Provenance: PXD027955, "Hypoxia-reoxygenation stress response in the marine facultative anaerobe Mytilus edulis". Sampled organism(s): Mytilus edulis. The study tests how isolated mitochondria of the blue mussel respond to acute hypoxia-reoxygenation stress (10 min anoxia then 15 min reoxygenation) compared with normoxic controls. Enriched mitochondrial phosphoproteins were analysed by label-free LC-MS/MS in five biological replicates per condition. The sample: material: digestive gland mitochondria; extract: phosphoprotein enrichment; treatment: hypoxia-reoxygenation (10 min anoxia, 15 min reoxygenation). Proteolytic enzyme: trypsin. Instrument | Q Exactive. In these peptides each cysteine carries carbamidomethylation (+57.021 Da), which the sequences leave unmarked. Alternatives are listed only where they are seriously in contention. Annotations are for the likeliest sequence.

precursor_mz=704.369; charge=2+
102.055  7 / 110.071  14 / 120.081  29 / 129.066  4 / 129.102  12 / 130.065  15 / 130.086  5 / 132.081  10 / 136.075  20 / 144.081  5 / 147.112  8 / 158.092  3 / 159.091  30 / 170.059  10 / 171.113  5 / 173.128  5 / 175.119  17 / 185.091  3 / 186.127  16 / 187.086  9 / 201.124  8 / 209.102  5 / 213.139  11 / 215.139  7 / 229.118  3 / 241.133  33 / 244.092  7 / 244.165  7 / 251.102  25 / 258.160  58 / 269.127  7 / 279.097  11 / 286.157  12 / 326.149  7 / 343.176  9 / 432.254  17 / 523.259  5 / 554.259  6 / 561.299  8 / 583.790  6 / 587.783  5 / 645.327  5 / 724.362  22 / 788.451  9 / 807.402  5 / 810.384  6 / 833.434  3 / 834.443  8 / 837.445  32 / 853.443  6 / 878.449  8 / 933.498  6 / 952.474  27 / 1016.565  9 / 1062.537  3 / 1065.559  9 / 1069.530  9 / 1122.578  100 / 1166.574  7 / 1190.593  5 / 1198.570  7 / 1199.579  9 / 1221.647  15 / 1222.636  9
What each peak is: 175.119 y1, 432.254 y4, 561.299 y5, 724.362 y6, 837.445 y7, 952.474 y8, 1065.559 y9, 1122.578 y10, 1221.647 y11, 286.157 b2, 343.176 b3, 158.092 y1-NH3, 258.160 a2, 171.113 int GL, 173.128 int TV-CO, 201.124 int TV, 229.118 int LD, 102.055 imm. E, 136.075 imm. Y, 159.091 imm. W
Hits:
- WVGLDLYEGTVR (near certain, 99%)
Theoretical neutral mass: 1406.7194 Da; Share of listed intensity explained: 51%; Bonds covered: 9 of 11; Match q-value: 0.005; Organism: Mytilus edulis; Measured neutral mass: 1406.723 Da; Order not fixed by the main ion series: G9-V11